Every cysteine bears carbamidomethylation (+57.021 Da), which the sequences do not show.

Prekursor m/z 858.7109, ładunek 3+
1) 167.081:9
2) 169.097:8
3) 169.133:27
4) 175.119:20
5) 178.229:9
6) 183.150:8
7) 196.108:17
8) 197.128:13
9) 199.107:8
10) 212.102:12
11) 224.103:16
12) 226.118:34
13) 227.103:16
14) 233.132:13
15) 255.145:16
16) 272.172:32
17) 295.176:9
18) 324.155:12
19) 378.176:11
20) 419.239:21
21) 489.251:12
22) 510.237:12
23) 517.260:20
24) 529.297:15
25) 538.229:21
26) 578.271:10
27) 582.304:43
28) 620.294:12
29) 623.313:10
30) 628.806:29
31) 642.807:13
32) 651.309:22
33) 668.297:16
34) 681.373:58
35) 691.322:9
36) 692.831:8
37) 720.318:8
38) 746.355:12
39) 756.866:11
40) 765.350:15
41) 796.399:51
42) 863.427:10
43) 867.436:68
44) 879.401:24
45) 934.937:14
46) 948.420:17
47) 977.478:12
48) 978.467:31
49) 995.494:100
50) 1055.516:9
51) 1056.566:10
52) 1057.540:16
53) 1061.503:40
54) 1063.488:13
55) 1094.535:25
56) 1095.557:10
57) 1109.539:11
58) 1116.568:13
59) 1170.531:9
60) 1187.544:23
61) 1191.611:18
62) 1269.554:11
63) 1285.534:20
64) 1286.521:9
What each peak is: 169.13 = internal PV-CO; 175.12 = y1+; 197.13 = internal PV; 255.15 = y2-NH3+; 272.17 = y2+; 419.24 = y3+; 489.25 = y8-H2O++; 538.23 = b5+; 582.30 = y4+; 623.31 = a6+; 651.31 = b6+; 681.37 = y5+; 765.35 = b7+; 796.40 = y6+; 867.44 = y7+; 879.40 = b8+; 948.42 = b9-H3PO4+; 977.48 = y8-H2O+; 978.47 = y8-NH3+; 995.49 = y8+; 1061.50 = b10-H3PO4+; 1191.61 = y10+; 1285.53 = b12-H3PO4+
Suggested sequence: LDDGHLNNS(ph)LGS(ph)PVQADVYFPR (confidence 99%)
PTMs: phosphorylation on S9 and phosphorylation on S12
Formula: C106H162N30O41P2
Bonds covered: 13 of 21

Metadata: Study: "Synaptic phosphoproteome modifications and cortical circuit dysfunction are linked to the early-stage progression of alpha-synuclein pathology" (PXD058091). The sample was prepared from Mus musculus. Conditions of this sample: strain: C57; material: sensorimotor cortex homogenate; treatment: monomeric alpha-synuclein (control); time: 3 months post-injection; extract: phosphopeptide enrichment (PolyMAC). Cleaved with trypsin. Fragment spectra were generated by HCD and measured on Orbitrap Fusion Lumos.